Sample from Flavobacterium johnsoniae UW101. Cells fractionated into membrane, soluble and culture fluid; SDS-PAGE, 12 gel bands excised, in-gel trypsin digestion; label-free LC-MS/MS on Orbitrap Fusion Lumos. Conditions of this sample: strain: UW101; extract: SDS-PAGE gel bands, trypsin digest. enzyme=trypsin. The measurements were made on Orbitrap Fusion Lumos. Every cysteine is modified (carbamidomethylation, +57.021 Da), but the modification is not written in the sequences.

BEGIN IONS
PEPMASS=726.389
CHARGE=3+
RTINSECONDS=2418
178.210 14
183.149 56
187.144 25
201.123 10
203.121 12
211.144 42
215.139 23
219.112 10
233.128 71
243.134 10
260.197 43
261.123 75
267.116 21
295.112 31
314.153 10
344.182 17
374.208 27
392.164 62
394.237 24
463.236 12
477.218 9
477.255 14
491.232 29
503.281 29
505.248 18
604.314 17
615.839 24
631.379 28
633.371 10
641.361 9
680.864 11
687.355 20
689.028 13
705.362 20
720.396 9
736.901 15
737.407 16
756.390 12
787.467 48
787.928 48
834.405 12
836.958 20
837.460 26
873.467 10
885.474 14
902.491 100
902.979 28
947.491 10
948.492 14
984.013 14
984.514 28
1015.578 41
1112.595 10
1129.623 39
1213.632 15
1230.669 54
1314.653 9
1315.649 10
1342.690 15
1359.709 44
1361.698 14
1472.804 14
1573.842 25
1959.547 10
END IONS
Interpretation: LPYMVTLETNLN(+0.98)GVKNEIK (0.99)
PTMs: deamidation on N12 | Molecular formula: C97H161N23O31S | Explained intensity: 82% | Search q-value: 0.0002 | Species: Flavobacterium johnsoniae | Order not shown by the fragments: L1-P2, G13-V14, N16-E17, I18-K19
Fragment annotation: 902.49 y_8 | 261.12 int(PY) | 233.13 int(PY-CO) | 392.16 int(PYM) | 183.15 a_2 | 1230.67 y_11 | 787.47 y_7 | 1359.71 y_12 | 260.20 y_2 | 211.14 b_2 | 1015.58 y_9 | 1129.62 y_10 | 295.11 int(YM) | 491.23 int(PYMV) | 503.28 y_4 | 984.51 y_17++ M+1 | 631.38 y_5 | 374.21 b_3 | 837.46 y_15++ M+1 | 187.14 int(TL-CO) | 1573.84 y_14 | 394.24 y_7++ | 615.84 y_11++ | 215.14 int(TL) | 267.12 int(YM-CO) | 705.36 b_6 | 687.36 b_6-H2O | 836.96 y_15++ | 505.25 b_4 | 344.18 int(TLE) | 604.31 b_5 | 737.41 y_13++ M+1 | 1342.69 y_12-NH3 | 736.90 y_13++ | 1213.63 y_11-NH3 | 477.26 a_4 | 1472.80 y_13 | 885.47 y_8-NH3 | 984.01 y_17++ | 947.49 b_8 | 1112.60 y_10-NH3 | 243.13 int(LE) | 201.12 int(VT)